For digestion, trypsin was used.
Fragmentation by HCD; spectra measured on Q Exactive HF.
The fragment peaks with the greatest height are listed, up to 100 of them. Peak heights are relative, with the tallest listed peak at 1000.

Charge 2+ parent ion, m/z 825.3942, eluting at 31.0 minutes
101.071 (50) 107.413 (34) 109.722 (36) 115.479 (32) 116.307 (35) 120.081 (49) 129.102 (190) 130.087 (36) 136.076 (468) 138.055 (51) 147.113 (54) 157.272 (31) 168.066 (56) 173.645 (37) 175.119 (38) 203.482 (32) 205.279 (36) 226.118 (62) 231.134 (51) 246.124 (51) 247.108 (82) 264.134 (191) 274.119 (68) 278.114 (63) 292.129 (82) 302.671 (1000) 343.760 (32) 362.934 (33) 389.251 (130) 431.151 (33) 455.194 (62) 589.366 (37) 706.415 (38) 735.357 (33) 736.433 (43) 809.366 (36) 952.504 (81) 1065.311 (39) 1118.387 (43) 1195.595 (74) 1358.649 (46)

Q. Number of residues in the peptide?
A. A total of 13 residues.

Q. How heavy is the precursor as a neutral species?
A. Take the m/z, subtract 1.00728, multiply what remains by 2, and you get 1648.774 Da.

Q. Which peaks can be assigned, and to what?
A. y1 = 147.113, y3 = 389.251, y5 = 589.366, y6 = 736.433, y8 = 952.504, y10 = 1195.595, y11 = 1358.649, b2 = 292.129, b3 = 455.194, y1-H2O = 129.102, y1-NH3 = 130.087, b2-H2O = 274.119, a1 = 101.071, a2 = 264.134, immonium F = 120.081, immonium Y = 136.076

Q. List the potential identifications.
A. QYYNETDFTVNKK (high, 99%)